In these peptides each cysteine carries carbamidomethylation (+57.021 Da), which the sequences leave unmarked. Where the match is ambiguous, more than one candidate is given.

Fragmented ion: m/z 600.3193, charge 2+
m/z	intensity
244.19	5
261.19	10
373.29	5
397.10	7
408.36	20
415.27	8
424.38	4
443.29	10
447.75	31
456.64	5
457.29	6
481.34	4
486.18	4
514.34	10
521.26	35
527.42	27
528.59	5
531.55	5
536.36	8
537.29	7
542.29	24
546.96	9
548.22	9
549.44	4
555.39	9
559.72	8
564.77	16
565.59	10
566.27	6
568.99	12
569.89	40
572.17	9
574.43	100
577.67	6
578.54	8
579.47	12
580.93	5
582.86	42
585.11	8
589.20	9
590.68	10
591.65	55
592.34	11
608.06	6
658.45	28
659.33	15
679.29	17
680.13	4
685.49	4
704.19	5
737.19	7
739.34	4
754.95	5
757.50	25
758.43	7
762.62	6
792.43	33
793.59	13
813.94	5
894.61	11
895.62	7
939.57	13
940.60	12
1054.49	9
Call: TGFHVHIFNK
How sure: confident, 99%
Modified residues: none
Elemental formula: C57H82N16O13
Theoretical neutral mass: 1198.6247 Da
Precursor mass error: -0.6 ppm
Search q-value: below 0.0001
Measured neutral mass: 1198.624 Da
Order taken from the database: T1-F3
Peak annotations:
244.19	5	y2-17
261.19	10	y2
373.29	5	unknown
397.10	7	unknown
408.36	20	y3
415.27	8	a4
424.38	4	unknown
443.29	10	b4
447.75	31	y7(2+)
456.64	5	unknown
457.29	6	unknown
481.34	4	unknown
486.18	4	unknown
514.34	10	a5
521.26	35	y4
527.42	27	b9(2+)
528.59	5	unknown
531.55	5	unknown
536.36	8	unknown
537.29	7	unknown
542.29	24	b5
546.96	9	unknown
548.22	9	unknown
549.44	4	unknown
555.39	9	unknown
559.72	8	unknown
564.77	16	unknown
565.59	10	unknown
566.27	6	unknown
568.99	12	unknown
569.89	40	unknown
572.17	9	unknown
574.43	100	unknown
577.67	6	unknown
578.54	8	unknown
579.47	12	unknown
580.93	5	unknown
582.86	42	unknown
585.11	8	unknown
589.20	9	unknown
590.68	10	unknown
591.65	55	precursor-18(2+)
592.34	11	unknown
608.06	6	unknown
658.45	28	y5
659.33	15	y5 iso1
679.29	17	b6
680.13	4	b6 iso1
685.49	4	unknown
704.19	5	unknown
737.19	7	unknown
739.34	4	unknown
754.95	5	unknown
757.50	25	y6
758.43	7	y6 iso1
762.62	6	unknown
792.43	33	b7
793.59	13	b7 iso1
813.94	5	unknown
894.61	11	y7
895.62	7	y7 iso1
939.57	13	b8
940.60	12	unknown
1054.49	9	unknown

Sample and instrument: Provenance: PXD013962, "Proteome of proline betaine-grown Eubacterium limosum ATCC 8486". The biological source of the sample is Eubacterium limosum. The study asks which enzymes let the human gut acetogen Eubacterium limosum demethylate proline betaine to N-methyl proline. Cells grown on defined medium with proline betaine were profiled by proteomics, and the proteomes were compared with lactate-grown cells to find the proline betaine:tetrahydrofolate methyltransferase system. Sample details: strain: ATCC 8486; material: cells; medium: defined medium with 50 mM proline betaine; treatment: growth substrate proline betaine. Digestion protease: trypsin. Acquisition was done on Orbitrap Fusion. Fragments were measured at unit resolution, so match them within 0.5 m/z.